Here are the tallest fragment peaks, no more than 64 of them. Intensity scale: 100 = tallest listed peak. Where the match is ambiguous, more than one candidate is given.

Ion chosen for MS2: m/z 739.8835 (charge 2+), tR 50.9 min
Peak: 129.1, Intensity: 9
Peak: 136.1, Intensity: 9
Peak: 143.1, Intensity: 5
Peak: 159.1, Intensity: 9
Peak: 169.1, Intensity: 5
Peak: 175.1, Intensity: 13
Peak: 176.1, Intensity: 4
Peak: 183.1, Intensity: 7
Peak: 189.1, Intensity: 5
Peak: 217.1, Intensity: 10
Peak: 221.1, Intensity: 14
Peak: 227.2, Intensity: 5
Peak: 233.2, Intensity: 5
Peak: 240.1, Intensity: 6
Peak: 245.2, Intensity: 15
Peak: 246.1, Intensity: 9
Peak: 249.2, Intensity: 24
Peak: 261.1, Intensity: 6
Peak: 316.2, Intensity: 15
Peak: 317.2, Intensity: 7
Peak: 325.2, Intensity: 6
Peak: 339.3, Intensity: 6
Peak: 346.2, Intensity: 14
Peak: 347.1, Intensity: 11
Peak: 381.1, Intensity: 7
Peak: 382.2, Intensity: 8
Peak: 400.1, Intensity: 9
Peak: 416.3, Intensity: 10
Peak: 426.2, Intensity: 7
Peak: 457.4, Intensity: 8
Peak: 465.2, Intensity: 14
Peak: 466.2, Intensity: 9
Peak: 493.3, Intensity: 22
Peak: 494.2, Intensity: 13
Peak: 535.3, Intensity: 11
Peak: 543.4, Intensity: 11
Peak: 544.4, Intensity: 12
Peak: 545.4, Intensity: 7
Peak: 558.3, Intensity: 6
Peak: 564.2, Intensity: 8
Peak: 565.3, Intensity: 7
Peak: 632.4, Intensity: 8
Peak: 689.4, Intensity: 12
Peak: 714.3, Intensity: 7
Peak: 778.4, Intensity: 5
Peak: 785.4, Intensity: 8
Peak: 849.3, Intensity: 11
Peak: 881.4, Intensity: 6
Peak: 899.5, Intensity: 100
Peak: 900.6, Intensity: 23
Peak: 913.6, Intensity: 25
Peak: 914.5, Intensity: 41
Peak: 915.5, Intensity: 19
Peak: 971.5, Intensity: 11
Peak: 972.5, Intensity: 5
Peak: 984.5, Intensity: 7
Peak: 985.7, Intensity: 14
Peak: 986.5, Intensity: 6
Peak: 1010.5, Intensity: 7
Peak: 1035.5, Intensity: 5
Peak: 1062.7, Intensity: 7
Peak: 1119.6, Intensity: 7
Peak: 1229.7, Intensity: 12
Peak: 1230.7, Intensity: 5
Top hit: STGNGYPLGAVVTSR (very strong)
PTMs: none; Molecular formula: C63H103N19O22; Theoretical neutral mass: 1477.7525 Da; Backbone bonds with an ion: 7 of 14; From protein: Aminotransferase class-III (MSMEG_5211, A0R2R8); Order not shown by the fragments: S1-T2, G3-N4, P7-L8, A10-S14
Labelled peaks:
| m/z | ion |
|---|---|
| 136.1 | imm. Y |
| 175.1 | y1 |
| 189.1 | b2 |
| 245.2 | y2-NH3 |
| 346.2 | y3-NH3 |
| 400.1 | b5-NH3 |
| 543.4 | y5-H2O |
| 544.4 | y5-NH3 |
| 632.4 | y6 |
| 689.4 | y7 |
| 785.4 | y8-NH3 |
| 881.4 | y9-H2O |
| 899.5 | y9 |
| 900.6 | y9 iso1 |
| 1062.7 | y10 |
| 1119.6 | y11 |

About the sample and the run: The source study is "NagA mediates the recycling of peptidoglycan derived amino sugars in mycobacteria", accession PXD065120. Sampled organism(s): Mycolicibacterium smegmatis. Conditions of this sample: material: whole cells; medium: Middlebrook 7H9; time: mid-exponential phase (OD600 0.8); genotype: wild type. Proteins were subjected to digestion with trypsin. Source instrument: Orbitrap Fusion. Fragment masses are of low resolution, good to about 0.5 m/z.